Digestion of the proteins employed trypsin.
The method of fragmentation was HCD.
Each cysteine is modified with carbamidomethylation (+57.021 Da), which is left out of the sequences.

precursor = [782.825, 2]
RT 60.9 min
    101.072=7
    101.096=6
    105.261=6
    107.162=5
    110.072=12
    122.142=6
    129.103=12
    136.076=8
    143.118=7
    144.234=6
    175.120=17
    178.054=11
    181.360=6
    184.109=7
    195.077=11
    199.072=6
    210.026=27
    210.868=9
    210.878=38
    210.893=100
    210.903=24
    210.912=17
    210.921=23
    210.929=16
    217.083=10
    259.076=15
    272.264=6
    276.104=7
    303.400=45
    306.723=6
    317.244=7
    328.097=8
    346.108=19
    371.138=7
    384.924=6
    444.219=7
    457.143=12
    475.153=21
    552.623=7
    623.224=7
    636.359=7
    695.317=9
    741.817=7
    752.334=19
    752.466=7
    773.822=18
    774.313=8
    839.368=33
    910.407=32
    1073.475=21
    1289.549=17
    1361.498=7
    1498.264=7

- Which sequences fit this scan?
  QM(+15.99)SEYASGSNGFDR 0.99

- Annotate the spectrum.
  175.120 → y1
695.317 → y6
752.334 → y7
839.368 → y8
910.407 → y9
1073.475 → y10
1289.549 → y12
276.104 → b2
259.076 → b2-NH3
346.108 → b3-NH3
475.153 → b4-NH3
101.072 → a1
773.822 → prec-H2O++
774.313 → prec-NH3++
136.076 → Imm-Y

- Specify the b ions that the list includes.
  b2.